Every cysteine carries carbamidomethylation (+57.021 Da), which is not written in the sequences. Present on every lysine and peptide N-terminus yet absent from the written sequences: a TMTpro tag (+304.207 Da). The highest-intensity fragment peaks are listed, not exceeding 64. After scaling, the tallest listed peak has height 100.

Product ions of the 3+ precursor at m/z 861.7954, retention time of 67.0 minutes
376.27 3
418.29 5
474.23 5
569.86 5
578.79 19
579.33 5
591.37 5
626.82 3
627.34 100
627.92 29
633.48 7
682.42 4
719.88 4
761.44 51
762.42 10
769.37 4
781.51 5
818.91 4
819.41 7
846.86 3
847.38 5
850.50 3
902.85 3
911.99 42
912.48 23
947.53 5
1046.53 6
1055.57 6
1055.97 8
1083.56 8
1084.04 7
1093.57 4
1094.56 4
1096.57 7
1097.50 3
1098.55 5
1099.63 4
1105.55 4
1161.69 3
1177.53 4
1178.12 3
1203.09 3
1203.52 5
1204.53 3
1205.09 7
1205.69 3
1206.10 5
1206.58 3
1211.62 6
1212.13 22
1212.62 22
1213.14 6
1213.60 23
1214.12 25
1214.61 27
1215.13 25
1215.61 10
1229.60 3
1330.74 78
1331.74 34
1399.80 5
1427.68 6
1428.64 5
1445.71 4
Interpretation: LTYVSNRDGQVVADGTEVISR [confident]
Calculated mass: 2582.3625 Da
Intensity explained: 49%
Backbone bonds with an ion: 11 of 20
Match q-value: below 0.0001
Protein: Malonyl CoA-acyl carrier protein transacylase (KY5_2465, A0A291Q7L2)
Protein positions: 215-235
Protein's organism: Streptomyces formicae
Measured neutral mass: 2582.364 Da
Annotated peaks:
b1: 418.29
b7^2: 569.86
b8^2: 627.34
b3: 682.42
b10^2: 719.88
y7: 761.44
y7 isotope: 762.42
b4: 781.51
b5-H2O: 850.50
b14^2: 911.99
y9: 947.53
y10: 1046.53
b17^2: 1055.57
y20^2: 1083.56
b19^2: 1161.69
y13: 1330.74
y13 isotope: 1331.74
y14: 1445.71

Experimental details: The sample under study is from Streptomyces formicae. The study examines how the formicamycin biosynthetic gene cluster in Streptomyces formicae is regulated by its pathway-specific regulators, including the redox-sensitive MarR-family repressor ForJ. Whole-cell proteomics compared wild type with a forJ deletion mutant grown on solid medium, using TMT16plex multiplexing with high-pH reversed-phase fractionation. Recorded for this sample: material: whole-cell biomass; medium: SFM agar; time: 5 days growth. The digestion used trypsin. Acquisition details: instrument Orbitrap Eclipse, fragmentation CID. MS2 resolution: low (0.5 m/z tolerance).